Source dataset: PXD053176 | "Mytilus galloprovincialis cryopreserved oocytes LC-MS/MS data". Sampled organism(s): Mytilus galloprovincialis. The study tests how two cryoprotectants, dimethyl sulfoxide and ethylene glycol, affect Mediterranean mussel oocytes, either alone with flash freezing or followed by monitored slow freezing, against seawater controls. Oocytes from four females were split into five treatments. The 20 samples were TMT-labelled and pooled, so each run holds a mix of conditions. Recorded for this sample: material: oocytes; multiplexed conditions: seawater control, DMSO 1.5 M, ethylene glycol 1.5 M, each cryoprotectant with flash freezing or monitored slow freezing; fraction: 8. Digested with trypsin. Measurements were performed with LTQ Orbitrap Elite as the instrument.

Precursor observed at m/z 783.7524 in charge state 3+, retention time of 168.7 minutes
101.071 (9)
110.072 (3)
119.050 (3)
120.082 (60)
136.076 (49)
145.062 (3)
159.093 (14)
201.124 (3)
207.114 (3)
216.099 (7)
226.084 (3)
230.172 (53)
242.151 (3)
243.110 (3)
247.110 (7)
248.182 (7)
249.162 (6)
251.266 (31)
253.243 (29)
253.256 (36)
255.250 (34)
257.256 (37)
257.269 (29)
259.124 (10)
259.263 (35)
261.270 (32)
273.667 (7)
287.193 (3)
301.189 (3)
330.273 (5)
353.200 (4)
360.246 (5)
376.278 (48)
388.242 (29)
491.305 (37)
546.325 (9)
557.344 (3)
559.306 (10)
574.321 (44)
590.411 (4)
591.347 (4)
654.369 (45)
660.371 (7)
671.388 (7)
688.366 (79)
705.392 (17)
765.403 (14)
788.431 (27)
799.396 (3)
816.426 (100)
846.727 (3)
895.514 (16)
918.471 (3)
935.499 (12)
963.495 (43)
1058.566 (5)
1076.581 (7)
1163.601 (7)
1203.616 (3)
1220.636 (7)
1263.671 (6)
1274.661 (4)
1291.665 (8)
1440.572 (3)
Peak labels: y1 +K[+229.1629] (376.278); y2 +D (491.305); y3 +Y (654.369); y5 +LQ (895.514); b1 +[+229.1629]-G (287.193); b2 +T (388.242); b3 +W (574.321); b4 +N (688.366); b5 +Q (816.426); b6 +F (963.495); b7 +L (1076.581); b8 +S (1163.601); b9 +G (1220.636); b10 +A (1291.665); y4-NH3 (765.403); b5-NH3 (799.396); b9-NH3 (1203.616); a2 (360.246); a3 (546.325); a4 (660.371); a5 (788.431); a6 (935.499); a10 (1263.671); internal SG (145.062); internal LS (201.124); internal SGA (216.099); internal LQ (242.151); internal NQ (243.110); immonium Q (101.071); immonium F (120.082); immonium Y (136.076); immonium W (159.093); cleaved tag (230.172)
Rank 1: [+229.1629]-GTWNQFLSGAYLQYDK[+229.1629] (0.99)
Precursor error: +6.2 ppm | Bonds covered: 14 of 15 | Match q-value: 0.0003 | Precursor neutral mass: 2348.235 Da | Order taken from the database: L12-Q13